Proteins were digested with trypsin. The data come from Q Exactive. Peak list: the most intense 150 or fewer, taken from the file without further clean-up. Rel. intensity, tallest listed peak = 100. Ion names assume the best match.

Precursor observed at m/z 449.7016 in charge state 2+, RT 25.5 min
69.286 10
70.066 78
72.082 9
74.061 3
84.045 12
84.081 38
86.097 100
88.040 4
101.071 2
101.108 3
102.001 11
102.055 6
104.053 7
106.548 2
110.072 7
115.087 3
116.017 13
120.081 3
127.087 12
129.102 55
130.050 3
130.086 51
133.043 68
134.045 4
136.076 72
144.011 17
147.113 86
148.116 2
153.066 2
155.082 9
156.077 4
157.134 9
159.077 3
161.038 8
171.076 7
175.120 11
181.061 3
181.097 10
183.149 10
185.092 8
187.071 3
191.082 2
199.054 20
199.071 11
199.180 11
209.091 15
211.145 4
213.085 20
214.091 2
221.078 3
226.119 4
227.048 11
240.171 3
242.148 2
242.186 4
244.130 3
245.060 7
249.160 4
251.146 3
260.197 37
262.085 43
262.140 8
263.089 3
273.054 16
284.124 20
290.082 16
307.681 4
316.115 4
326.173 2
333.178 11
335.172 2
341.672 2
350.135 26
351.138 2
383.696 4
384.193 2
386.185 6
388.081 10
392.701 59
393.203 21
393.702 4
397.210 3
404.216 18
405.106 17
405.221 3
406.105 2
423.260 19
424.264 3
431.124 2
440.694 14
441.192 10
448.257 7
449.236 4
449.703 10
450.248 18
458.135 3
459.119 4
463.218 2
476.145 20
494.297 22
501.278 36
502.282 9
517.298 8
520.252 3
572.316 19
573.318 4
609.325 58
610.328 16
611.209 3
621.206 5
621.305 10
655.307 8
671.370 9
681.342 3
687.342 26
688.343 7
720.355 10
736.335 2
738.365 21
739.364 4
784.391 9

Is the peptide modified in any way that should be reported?
Yes. Reportable: carbamidomethylation on C1.

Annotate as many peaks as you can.
84.045 immonium E-H2O | 84.081 immonium K-NH3 | 86.097 immonium L/I | 88.040 immonium D | 101.108 immonium K | 102.055 immonium E | 129.102 y(1)-H2O+ | 130.086 y(1)-NH3+ | 133.043 a(1)+ | 134.045 a(1)+ iso1 | 136.076 immonium Y | 147.113 y(1)+ | 148.116 y(1)+ iso1 | 159.077 DA-CO internal | 187.071 DA internal | 242.186 y(2)-H2O+ | 260.197 y(2)+ | 262.085 a(2)+ | 263.089 a(2)+ iso1 | 290.082 b(2)+ | 316.115 EDA internal | 350.135 DAY internal | 351.138 DAY internal iso1 | 405.106 b(3)+ | 423.260 y(3)+ | 424.264 y(3)+ iso1 | 440.694 parent-H2O++ | 441.192 parent-H2O++ iso1 | 449.703 parent++ | 458.135 b(4)-H2O+ | 463.218 DAYL internal | 476.145 b(4)+ | 494.297 y(4)+ | 609.325 y(5)+ | 610.328 y(5)+ iso1 | 720.355 y(6)-H2O+ | 738.365 y(6)+ | 739.364 y(6)+ iso1

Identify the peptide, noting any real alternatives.
- C[Carbamidomethyl]EDAYLK [almost certain, 99%]

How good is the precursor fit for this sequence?
We calculate m/z 449.7024, so the error is -1.7 ppm.

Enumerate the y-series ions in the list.
y1, y2, y3, y4, y5 and y6.

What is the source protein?
Uncharacterized protein (F7D13_09185, A0ABX6EHM9, Methylocystis rosea), residues 55 to 61 (shared; other genes: 1).